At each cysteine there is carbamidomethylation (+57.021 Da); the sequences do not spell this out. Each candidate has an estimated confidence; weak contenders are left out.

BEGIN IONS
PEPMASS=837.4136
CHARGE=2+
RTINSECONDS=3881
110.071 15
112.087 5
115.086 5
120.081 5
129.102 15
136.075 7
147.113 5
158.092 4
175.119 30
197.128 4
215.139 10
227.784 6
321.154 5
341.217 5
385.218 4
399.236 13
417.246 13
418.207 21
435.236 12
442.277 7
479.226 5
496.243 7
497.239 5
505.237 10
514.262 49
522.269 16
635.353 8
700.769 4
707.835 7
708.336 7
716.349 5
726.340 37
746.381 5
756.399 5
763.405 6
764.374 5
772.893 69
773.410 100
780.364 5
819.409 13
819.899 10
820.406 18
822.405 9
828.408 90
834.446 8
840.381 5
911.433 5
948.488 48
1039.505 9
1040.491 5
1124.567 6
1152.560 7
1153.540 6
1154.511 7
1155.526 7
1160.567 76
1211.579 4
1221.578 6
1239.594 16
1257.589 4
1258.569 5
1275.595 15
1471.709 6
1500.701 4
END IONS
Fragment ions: 112.09 R-NH3 immonium; 136.08 Y immonium; 158.09 y1-NH3; 175.12 y1; 215.14 a2; 321.15 y2-NH3; 385.22 int(LRD); 399.24 b3; 418.21 y3-NH3; 435.24 y3; 496.24 b4-H2O; 497.24 b4-NH3; 505.24 y4-NH3; 514.26 b4; 522.27 y4; 635.35 y5; 707.84 y12-NH3^2+; 708.34 b6-H2O; 716.35 y12^2+; 726.34 b6; 746.38 y6-NH3; 763.41 y6; 764.37 y13-NH3^2+; 772.89 y13^2+; 828.41 prec-H2O^2+; 834.45 y7; 840.38 b7; 911.43 b8; 948.49 y8; 1124.57 a10; 1152.56 b10; 1160.57 y10; 1221.58 b11-H2O; 1239.59 b11; 1257.59 y11-H2O; 1258.57 y11-NH3; 1275.60 y11
Candidate: ELRDPDNAQISPYR - very strong, 99%
Mods: none
Theoretical neutral mass: 1672.8169 Da
Error: -2.5 ppm
Protein match: Caspase-8 (Casp8, O89110)
Neutral mass: 1672.813 Da

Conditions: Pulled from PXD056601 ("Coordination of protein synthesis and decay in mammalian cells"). The origin of the sample is Mus musculus. Proteins were subjected to digestion with trypsin. Acquired on Orbitrap Exploris 480 with HCD.